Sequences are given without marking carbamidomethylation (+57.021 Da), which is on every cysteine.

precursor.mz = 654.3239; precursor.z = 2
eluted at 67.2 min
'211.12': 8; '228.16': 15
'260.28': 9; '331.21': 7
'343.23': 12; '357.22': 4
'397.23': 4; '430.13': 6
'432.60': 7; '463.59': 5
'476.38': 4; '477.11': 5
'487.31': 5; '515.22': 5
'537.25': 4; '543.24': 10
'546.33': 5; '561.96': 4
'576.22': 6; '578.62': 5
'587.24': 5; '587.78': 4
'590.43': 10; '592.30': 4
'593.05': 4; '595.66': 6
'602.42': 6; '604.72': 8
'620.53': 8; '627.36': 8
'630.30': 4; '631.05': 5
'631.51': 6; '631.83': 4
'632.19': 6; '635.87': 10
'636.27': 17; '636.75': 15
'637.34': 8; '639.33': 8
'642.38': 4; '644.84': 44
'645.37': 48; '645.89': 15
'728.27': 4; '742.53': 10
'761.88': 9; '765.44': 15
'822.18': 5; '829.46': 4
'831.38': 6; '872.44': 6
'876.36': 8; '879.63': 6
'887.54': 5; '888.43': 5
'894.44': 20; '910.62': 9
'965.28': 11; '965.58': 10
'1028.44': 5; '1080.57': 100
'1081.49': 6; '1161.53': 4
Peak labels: b2-NH3 = 211.12; b2 = 228.16; y2 = 260.28; b3 = 343.23; b4-NH3 = 397.23; y4 = 487.31; a5 = 515.22; b5 = 543.24; a6 = 630.30; p-H2O++ = 645.37; y6 = 765.44; y7 = 894.44; y8 = 965.58; y9 = 1080.57; y9 13C = 1081.49; b10 = 1161.53
Match: VQDAEDYNILK
Conf.: 0.99
Modified residues: none
Elemental formula: C57H90N14O21
Monoisotopic mass: 1306.6405 Da
Mass error: -5.5 ppm
Source protein: Dynein regulatory complex protein 1 (AB1Y20_023014, A0AB34JE87)
Position in protein: 257-267
Species: Prymnesium parvum
Precursor neutral mass: 1306.633 Da
Order not shown by the fragments: V1-Q2, D6-Y7, N8-I9

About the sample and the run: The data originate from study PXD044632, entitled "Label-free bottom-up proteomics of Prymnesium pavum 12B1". Origin (species): Prymnesium parvum. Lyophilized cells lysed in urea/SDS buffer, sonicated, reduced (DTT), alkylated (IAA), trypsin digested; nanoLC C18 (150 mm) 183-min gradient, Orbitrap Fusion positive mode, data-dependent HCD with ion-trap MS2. Sample details: strain: 12B1; material: lyophilized cell pellet; extract: tryptic peptides (urea/SDS lysate). Enzyme used for proteolysis: trypsin. Note that the data were acquired on Orbitrap Fusion with CID fragmentation. MS2 resolution: low (0.5 m/z tolerance).